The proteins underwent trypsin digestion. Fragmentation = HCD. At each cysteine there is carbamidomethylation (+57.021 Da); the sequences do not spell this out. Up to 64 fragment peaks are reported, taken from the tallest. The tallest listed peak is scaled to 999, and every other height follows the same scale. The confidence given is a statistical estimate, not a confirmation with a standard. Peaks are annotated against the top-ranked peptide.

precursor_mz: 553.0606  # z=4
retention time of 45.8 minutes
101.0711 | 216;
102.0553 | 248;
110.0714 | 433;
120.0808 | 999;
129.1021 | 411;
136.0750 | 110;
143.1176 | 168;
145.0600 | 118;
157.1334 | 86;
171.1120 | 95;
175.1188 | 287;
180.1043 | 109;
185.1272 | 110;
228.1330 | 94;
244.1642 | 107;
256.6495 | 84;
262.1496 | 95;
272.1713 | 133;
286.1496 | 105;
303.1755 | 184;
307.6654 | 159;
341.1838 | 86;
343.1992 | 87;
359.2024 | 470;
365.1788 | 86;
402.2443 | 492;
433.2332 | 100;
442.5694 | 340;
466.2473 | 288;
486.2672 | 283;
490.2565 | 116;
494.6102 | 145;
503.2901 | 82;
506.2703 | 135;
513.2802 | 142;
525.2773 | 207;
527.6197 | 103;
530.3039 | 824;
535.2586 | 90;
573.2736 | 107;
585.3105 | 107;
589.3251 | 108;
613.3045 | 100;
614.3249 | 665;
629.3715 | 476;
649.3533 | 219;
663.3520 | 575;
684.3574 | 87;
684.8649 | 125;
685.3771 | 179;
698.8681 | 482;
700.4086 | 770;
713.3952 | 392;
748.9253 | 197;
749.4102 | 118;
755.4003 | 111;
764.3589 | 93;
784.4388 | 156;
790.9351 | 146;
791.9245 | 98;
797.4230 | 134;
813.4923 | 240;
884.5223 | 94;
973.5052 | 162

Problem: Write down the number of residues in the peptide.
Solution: Residues: 19.

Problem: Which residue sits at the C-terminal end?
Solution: That is arginine (R).

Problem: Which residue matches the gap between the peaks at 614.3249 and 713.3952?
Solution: The match is valine (V): gap 99.0703, residue mass 99.0684.

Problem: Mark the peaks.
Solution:
175.12,y1+ +R
303.18,y2+ +Q
402.24,y3+ +V
530.30,y4+ +Q
629.37,y5+ +V
700.41,y6+ +A
813.49,y7+ +L
884.52,y8+ +A
748.93,y13++
486.27,b4+
614.32,b5+ +Q
307.67,b5++
713.40,b6+ +V
784.44,b7+ +A
466.25,b8++ +F
663.35,b11++ +KEH
442.57,b11+++
698.87,b12++ +A
755.40,b13++ +L
790.94,b14++ +A
527.62,b14+++
286.15,y2-NH3+
513.28,y4-NH3+
143.12,int. VA-CO
157.13,int. AL-CO
171.11,int. VA
185.13,int. AL
228.13,int. QV
101.07,imm Q
102.06,imm E
110.07,imm H
120.08,imm F

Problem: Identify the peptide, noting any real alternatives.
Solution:
1) SRLEQVAFKEHALAVQVQR	0.99

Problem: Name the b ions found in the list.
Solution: b4, b5, b6, b7, b8, b11, b12, b13 and b14.

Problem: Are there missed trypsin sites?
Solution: 2, namely after R2 and K9.

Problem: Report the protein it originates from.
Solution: Cilia- and flagella-associated protein 45 (CFAP45, Q9UL16), residues 423 to 441.